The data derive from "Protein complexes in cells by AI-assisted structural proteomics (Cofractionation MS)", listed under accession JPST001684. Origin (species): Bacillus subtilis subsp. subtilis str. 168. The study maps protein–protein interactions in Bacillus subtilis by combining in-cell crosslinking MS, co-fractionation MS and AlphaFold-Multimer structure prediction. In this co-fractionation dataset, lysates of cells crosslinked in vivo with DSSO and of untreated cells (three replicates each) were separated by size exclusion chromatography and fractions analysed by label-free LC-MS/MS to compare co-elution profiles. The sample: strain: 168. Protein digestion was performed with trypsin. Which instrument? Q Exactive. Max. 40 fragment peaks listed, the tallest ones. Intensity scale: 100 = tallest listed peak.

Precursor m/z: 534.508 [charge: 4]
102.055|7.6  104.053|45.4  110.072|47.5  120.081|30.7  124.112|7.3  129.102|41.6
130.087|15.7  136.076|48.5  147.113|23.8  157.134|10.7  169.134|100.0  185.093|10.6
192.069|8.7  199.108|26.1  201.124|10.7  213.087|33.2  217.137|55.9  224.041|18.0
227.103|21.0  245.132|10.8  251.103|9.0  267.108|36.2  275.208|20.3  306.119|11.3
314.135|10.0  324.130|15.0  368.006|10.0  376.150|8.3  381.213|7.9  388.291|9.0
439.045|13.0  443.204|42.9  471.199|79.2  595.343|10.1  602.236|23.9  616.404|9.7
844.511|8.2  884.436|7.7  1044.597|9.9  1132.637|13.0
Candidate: HEGFMPDYNAEDLDIIKK (confidence 99%)
Modifications: none
Calculated monoisotopic mass: 2134.0041 Da
Cleavages seen: 10 of 17
Protein: 6-phospho-beta-glucosidase GmuD (gmuD, O05508)
Order taken from the database: H1-E2, P6-N9, A10-E11, D12-L13, D14-I15
Annotated peaks: {"b_4": 471.199, "immonium Y": 136.076, "immonium H": 110.072, "immonium M": 104.053, "a_4": 443.204, "y_1-H2O": 129.102, "b_2": 267.108, "int(PD)": 213.087, "immonium F": 120.081, "b_5": 602.236, "y_1": 147.113, "y_2": 275.208, "y_1-NH3": 130.087, "b_3": 324.130, "b_3-H2O": 306.119, "int(PD-CO)": 185.093, "y_9": 1044.597, "y_5": 616.404, "y_3": 388.291, "int(PDY)": 376.150, "y_7": 844.511, "immonium E": 102.055}